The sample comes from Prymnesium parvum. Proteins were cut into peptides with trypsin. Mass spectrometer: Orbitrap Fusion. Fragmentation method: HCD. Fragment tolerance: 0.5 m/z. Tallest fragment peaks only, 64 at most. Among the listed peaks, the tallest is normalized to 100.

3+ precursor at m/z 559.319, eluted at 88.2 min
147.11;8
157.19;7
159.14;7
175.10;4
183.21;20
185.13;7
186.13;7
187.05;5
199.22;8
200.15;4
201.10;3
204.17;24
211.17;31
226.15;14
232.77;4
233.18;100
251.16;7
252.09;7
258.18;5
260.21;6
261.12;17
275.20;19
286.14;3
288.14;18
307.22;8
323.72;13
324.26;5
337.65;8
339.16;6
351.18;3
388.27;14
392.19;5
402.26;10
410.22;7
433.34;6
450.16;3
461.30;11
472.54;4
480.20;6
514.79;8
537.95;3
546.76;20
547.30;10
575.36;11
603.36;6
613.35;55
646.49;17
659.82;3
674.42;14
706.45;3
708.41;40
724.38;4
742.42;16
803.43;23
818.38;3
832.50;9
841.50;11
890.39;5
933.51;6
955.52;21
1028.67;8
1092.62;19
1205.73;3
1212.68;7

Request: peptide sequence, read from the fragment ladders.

The 3+ precursor at m/z 559.319 corresponds to a neutral mass of 1674.935 Da.

y series, reading in from the C-terminus, initial value water plus a proton (19.018):
y1 147.11: +128.09 = K/Q
y2 204.17: +57.06 = G
y3 275.20: +71.03 = A
y4 388.27: +113.07 = L/I
y6 613.35: +225.08 = a mass that would fit K/Q + P
y7 742.42: +129.07 = E
y8 841.50: +99.08 = V
y9 955.52: +114.02 = N
y10 1092.62: +137.10 = H
y11 1205.73: +113.11 = L/I
From: last y ion; to: whole peptide (MH+); difference: 470.21 = a gap, left open

That gives [470.21]LHNVE[225.08]LAG(K/Q); these steps do not settle the rest. Any L could be I.

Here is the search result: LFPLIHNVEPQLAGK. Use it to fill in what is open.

470.21: LFPL, 470.289 by calculation
225.08: PQ, 225.111 by calculation
Total: 1674.946 Da calculated, 1674.935 Da from the precursor.

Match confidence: 0.99
Peak labels:
233.18  a2
613.35  y6
708.41  y13 2+
204.17  y2
955.52  y9
546.76  y10 2+
275.20  y3
1092.62  y10
261.12  b2
742.42  y7
388.27  y4
841.50  y8
147.11  y1
307.22  y6 2+
603.36  y11 2+
258.18  y3-NH3
724.38  y7-H2O
659.82  y12 2+
1205.73  y11